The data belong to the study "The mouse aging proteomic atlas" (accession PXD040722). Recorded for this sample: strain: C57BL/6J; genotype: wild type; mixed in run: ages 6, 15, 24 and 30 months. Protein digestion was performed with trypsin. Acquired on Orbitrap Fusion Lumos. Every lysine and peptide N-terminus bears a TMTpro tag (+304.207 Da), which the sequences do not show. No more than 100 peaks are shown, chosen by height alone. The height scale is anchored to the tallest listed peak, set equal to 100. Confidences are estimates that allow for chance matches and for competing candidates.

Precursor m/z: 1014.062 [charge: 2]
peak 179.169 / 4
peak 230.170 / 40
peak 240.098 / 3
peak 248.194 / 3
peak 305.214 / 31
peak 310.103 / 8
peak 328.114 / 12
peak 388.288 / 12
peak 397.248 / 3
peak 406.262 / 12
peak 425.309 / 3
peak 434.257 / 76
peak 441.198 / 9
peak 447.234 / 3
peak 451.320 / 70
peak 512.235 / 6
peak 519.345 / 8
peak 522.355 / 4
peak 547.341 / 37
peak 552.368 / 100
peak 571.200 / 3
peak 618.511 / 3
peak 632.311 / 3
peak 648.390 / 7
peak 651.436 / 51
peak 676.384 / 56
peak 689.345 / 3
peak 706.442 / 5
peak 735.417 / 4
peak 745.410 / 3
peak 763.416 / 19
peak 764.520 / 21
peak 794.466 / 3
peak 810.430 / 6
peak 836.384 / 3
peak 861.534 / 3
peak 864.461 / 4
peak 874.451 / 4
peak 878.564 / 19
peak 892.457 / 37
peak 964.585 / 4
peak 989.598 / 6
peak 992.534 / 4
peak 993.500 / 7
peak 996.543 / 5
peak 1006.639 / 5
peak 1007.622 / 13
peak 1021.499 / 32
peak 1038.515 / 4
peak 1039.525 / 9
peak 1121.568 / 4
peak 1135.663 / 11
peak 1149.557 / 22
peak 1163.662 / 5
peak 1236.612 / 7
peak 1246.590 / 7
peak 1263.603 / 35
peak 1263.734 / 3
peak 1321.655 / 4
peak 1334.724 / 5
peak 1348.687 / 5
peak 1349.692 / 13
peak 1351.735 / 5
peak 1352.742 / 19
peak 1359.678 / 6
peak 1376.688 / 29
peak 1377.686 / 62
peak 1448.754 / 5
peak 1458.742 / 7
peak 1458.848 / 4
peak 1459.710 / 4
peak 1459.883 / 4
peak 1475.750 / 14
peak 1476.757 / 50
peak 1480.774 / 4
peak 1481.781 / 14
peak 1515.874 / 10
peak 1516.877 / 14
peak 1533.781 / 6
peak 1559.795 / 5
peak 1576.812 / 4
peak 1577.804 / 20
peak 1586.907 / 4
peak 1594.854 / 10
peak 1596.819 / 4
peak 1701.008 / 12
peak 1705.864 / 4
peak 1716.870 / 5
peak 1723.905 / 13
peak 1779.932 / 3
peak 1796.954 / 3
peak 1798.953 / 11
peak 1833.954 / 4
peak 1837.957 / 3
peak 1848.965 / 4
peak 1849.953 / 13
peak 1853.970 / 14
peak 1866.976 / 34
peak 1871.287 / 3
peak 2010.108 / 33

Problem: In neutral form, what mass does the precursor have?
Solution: With 1.00728 as the proton mass, (m/z − 1.00728) × 2 = 2026.109 Da.

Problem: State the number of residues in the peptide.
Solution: 12 residues.

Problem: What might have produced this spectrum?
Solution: EIESEEQNLVTK
Conf.: near certain, 99%
Runners-up: none close

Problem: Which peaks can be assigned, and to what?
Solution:
305.214 → whole tag
406.262 → a1
434.257 → b1
451.320 → y1
519.345 → a2
547.341 → b2
552.368 → y2
648.390 → a3
651.436 → y3
676.384 → b3
735.417 → a4
745.410 → b4-H2O
763.416 → b4
764.520 → y4
861.534 → y5-NH3
864.461 → a5
874.451 → b5-H2O
878.564 → y5
892.457 → b5
989.598 → y6-NH3
993.500 → a6
1021.499 → b6
1121.568 → a7
1135.663 → y7
1149.557 → b7
1263.603 → b8
1334.724 → y9-NH3
1348.687 → a9
1351.735 → y9
1376.688 → b9
1475.750 → b10
1480.774 → y10
1576.812 → b11

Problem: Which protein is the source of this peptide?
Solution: Delta(14)-sterol reductase LBR (Lbr, Q3U9G9), residues 189 to 200.